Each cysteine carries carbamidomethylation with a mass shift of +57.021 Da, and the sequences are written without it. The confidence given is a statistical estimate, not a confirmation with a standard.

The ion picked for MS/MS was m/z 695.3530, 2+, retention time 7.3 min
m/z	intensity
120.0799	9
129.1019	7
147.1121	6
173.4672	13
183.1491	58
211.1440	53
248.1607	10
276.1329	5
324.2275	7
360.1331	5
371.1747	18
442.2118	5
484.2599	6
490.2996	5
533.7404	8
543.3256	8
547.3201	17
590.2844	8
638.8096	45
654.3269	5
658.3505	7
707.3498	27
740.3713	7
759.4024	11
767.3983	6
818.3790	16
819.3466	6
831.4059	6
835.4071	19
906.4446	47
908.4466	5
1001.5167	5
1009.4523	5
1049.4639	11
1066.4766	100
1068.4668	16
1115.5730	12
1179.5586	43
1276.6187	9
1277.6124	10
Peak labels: y1 147.11, y2 248.16, y3 490.30, y4 547.32, y5 707.35, y6 835.41, y7 906.44, y8 1066.48, y8++ 533.74, y9 1179.56, y9++ 590.28, y10 1276.62, y10++ 638.81, b2 211.14, b3 324.23, b4 484.26, y1-H2O 129.10, y6-NH3 818.38, a2 183.15, CAQ internal 360.13, PIC internal 371.17, PICA internal 442.21, y10 isotope 1277.61
Proposed sequence: LPICAQCGK(gg)TK (prob. 99%)
Elemental formula: C57H100N18O18S2
Error: +0.7 ppm
Explained intensity: 80%
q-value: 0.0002
Protein match: Zinc finger protein 330 (Znf330, Q922H9)
Location: 64-74
Organism: Mus musculus
Precursor neutral mass: 1388.691 Da

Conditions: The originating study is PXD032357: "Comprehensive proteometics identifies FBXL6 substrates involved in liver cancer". Derived from Mus musculus. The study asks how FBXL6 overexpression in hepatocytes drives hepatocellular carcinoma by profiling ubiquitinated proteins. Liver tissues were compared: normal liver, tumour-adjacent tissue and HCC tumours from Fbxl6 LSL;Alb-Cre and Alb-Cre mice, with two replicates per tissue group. For digestion, trypsin was used. Spectra from Orbitrap Fusion, fragmentation method HCD.